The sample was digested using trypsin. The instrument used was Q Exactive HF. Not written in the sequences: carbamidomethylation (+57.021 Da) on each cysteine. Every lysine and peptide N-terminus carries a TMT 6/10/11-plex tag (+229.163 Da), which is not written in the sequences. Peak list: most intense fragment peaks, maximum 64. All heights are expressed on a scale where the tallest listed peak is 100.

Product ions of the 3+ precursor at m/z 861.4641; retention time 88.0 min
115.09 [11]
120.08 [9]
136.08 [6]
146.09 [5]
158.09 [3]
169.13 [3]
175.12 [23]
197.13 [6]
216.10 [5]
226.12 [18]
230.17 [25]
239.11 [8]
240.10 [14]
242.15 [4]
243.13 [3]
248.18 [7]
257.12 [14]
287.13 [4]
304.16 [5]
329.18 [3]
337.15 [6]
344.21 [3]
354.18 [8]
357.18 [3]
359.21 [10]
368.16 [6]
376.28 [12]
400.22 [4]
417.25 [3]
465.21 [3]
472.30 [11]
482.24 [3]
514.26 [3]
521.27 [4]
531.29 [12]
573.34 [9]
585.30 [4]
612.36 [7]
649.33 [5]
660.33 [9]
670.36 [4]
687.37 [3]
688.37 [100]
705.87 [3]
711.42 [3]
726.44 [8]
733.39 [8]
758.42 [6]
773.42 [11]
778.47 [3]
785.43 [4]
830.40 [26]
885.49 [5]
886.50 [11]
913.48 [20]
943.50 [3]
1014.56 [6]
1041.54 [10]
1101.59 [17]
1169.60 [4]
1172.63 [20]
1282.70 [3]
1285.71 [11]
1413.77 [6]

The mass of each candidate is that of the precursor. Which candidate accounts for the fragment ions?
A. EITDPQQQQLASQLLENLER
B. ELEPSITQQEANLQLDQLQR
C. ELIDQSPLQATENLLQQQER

It is A, EITDPQQQQLASQLLENLER. Matched b and y ion counts: 20 for A, 4 for B and 4 for C.

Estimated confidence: fairly high
Ions assigned: y1 175.12, y2 304.16, y3 417.25, y4 531.29, y5 660.33, y6 773.42, y7 886.50, y8 1014.56, y9 1101.59, y10 1172.63, y11 1285.71, y12 1413.77, b1 359.21, b2 472.30, b3 573.34, b4 688.37, b5 785.43, b6 913.48, b7 1041.54, b8 1169.60, y1-NH3 158.09, y2-NH3 287.13, y3-NH3 400.22, y4-NH3 514.26, b4-H2O 670.36, a6 885.49, internal-SQ 216.10, internal-PQ 226.12, internal-QL 242.15, internal-LE 243.13, internal-QQ 257.12, internal-SQL 329.18, internal-PQQ 354.18, internal-LEN 357.18, internal-PQQQ 482.24, cleaved tag 230.17